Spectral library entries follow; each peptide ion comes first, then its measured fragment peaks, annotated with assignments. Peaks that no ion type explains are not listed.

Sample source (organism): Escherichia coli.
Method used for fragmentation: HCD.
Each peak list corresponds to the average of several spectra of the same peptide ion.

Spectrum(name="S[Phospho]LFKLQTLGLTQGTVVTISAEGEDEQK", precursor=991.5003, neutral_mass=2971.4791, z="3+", mass_to_charge=[258.145, 275.171, 284.197, 386.204, 404.214, 456.281, 519.240, 705.305, 834.347, 905.385, 1105.500, 1206.547, 1305.614, 1404.684, 1505.730, 1544.730, 1562.752, 1673.793, 1690.809, 1791.860, 1904.937, 1944.935, 1961.965], height=[50, 79, 49, 47, 97, 49, 207, 473, 212, 285, 301, 999, 778, 284, 210, 46, 850, 241, 299, 711, 117, 49, 362], ann=["y_2-NH3", "y_2", "internal-LGL", "y_3-H2O", "y_3", "internal-LQTL", "y_4", "y_6", "y_7", "y_8", "y_10", "y_11", "y_12", "y_13", "y_14", "y_15-H2O", "y_15", "y_16-NH3", "y_16", "y_17", "y_18", "y_19-NH3", "y_19"])
ID confidence: 90%
Could also be: SLFKLQT[Phospho]LGLTQGTVVTISAEGEDEQK, 5%